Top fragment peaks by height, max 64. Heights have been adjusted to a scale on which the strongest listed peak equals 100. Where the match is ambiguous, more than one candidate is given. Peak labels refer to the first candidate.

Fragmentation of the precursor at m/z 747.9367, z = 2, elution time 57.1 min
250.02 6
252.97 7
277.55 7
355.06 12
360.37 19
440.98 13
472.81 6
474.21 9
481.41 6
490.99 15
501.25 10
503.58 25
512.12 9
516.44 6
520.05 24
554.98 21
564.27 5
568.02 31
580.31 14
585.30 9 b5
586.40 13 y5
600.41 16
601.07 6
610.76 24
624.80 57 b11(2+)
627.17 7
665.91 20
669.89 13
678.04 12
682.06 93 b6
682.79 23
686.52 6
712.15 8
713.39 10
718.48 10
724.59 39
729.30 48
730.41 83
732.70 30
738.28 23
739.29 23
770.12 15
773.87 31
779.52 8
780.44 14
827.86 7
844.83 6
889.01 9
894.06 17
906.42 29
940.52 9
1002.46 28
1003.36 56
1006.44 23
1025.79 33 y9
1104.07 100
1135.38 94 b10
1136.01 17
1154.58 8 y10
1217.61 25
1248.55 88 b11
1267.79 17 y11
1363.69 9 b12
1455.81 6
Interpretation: NLLEDPARLLLDI
Estimated probability: 99%
PTMs: none | Formula: C67H115N17O21 | Calculated monoisotopic mass: 1493.8453 Da | Mass error: +9.0 ppm | Intensity explained: 29% | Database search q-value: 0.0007

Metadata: The digestion used trypsin. Mass spectrometer: LTQ Orbitrap. Fragmentation method: CID. Fragment m/z values are accurate only to about 0.5.